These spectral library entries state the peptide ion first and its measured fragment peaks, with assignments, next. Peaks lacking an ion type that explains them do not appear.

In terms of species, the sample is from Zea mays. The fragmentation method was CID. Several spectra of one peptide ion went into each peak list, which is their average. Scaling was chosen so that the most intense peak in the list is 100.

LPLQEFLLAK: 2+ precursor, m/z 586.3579
-----
339.197 (10) internal PLQ
444.311 (9) y4
452.279 (6) b4
468.236 (9) internal PLQE
529.808 (100) y9^2+
581.317 (11) b5
591.377 (15) y5
615.305 (13) internal PLQEF
700.393 (8) a6
720.419 (34) y6
728.388 (27) b6
813.475 (9) a7
831.449 (14) y7-NH3
841.470 (23) b7
848.476 (74) y7
954.553 (6) b8
961.558 (62) y8
1058.613 (27) y9
-----
Assignment confidence: near certain

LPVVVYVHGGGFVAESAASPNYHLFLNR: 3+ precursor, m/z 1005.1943
-----
395.262 (37) internal PVVV
402.238 (19) y3
409.273 (48) b4
508.340 (60) b5
549.308 (51) y4
587.302 (100) y9^2+
630.817 (50) y10^2+
631.317 (51) y10^2+ M+1
643.404 (23) a6
662.386 (48) y5
662.868 (27) b13^2+
663.365 (36) b13^2+ M+1
671.401 (76) b6
672.413 (28) b6 M+1
698.378 (26) b14^2+
762.900 (46) b15^2+
770.468 (81) b7
797.416 (48) b16-H2O^2+
799.447 (27) y6
832.932 (36) b17-H2O^2+
877.456 (35) b18^2+
907.528 (30) b8
920.971 (24) b19^2+
921.472 (38) b19^2+ M+1
999.510 (46) parent-NH3^3+
1054.006 (31) y20^2+
1054.508 (52) y20^2+ M+1
1122.539 (79) y21^2+
1173.599 (83) y9
1253.606 (28) y23^2+
1260.639 (18) y10
-----
Assignment confidence: near certain

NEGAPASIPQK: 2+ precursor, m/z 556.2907
-----
244.088 (16) b2
301.109 (16) b3
344.151 (7) a4
370.711 (7) y7^2+
372.147 (13) b4
372.217 (41) y3
485.301 (5) y4
572.331 (9) y5
643.369 (8) y6
722.403 (4) y7-H2O
740.418 (100) y7
811.453 (9) y8
868.476 (46) y9
-----
Assignment confidence: near certain

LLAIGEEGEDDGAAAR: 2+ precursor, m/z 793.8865
-----
227.171 (17) b2
298.207 (53) b3
355.229 (15) internal LAIG
383.296 (23) a4
411.290 (21) b4
445.244 (12) y5
560.272 (14) y6
597.352 (21) b6
645.274 (39) y13^2+
675.296 (24) y7
680.791 (55) y14^2+
726.391 (27) b7
737.332 (11) y15^2+
737.840 (13) y15^2+ M+1
784.869 (25) parent-H2O^2+
804.334 (16) y8
861.356 (77) y9
990.398 (42) y10
1119.441 (23) y11
1176.461 (100) y12
1289.543 (16) y13
-----
Assignment confidence: near certain